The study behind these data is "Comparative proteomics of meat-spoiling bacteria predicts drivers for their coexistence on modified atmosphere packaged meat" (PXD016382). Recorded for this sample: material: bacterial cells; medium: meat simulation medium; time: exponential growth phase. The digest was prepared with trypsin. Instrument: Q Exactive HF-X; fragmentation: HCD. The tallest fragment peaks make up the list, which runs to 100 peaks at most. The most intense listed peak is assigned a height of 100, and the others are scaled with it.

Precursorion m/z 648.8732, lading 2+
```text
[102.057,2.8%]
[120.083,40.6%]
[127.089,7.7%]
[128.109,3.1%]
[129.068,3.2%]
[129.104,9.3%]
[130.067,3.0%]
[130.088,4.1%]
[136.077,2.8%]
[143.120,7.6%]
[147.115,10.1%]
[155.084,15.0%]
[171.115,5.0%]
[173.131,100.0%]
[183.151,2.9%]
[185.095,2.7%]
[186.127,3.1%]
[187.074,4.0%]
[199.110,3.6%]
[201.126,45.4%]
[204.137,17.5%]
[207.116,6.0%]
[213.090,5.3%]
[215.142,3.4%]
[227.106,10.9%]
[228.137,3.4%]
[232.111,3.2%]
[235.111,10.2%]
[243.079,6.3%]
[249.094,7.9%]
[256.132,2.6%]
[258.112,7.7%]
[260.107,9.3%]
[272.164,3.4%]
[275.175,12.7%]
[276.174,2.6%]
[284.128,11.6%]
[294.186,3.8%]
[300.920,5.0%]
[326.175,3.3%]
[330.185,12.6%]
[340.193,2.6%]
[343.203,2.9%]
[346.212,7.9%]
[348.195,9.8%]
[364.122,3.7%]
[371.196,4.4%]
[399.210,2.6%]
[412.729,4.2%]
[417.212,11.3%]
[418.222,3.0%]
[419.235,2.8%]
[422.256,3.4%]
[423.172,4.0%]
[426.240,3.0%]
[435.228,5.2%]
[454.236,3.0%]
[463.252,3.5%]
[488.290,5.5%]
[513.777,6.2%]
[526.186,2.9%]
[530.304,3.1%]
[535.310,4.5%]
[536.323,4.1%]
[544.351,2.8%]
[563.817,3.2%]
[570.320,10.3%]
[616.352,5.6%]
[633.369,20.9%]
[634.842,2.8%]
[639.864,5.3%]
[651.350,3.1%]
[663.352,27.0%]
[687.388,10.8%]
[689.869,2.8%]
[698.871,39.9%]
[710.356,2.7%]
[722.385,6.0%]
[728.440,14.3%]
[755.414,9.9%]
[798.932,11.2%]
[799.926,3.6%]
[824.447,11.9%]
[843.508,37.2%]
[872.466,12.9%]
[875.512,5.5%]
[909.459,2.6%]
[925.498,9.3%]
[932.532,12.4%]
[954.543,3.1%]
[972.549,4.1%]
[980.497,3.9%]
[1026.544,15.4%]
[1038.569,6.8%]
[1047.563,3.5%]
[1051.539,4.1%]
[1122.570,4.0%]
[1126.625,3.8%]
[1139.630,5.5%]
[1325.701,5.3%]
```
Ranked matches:
#1 GLGPEPIPELFK (confidence 0.99)
PTMs: none
Molecular formula: C62H97N13O17
Precursor error: +14.9 ppm
Matched intensity: 26%
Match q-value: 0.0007
Taxon: Carnobacterium maltaromaticum
Neutral mass: 1295.732 Da
Residues whose order the peaks leave open: G1-L2, P6-I7, E9-L10
What each peak is:
| m/z | ion |
|---|---|
| 120.083 | Imm-F |
| 843.508 | y7 |
| 633.369 | y5 |
| 728.440 | y6-H2O |
| 872.466 | b9-H2O |
| 284.128 | internal GPE |
| 147.115 | y1 |
| 129.104 | y1-H2O |
| 143.120 | a2 |
| 639.864 | precursor-H2O 2+ |
| 171.115 | b2 |
| 535.310 | y9 2+ |
| 972.549 | y8 |
| 130.088 | y1-NH3 |
| 536.323 | y4 |
| 294.186 | y2 |
| 1126.625 | y10 |
| 228.137 | b3 |
| 422.256 | y7 2+ |
| 563.817 | y10 2+ |
| 954.543 | y8-H2O |
| 426.240 | a5 |
| 454.236 | b5 |
| 102.057 | Imm-E |
| 276.174 | y2-H2O |
| 340.193 | internal EPI |
Further peaks fit a co-eluting peptide: SIFSIAGEITTHAQAAAAGK (3+), giving b2 201.126, y2 204.137, y3 275.175, y4 346.212, b3 348.195, b4 435.228, y6 488.290, y7 616.352, y8 687.388, y9 824.447, y10 925.498, y11 1026.544, y12 1139.630, y14 1325.701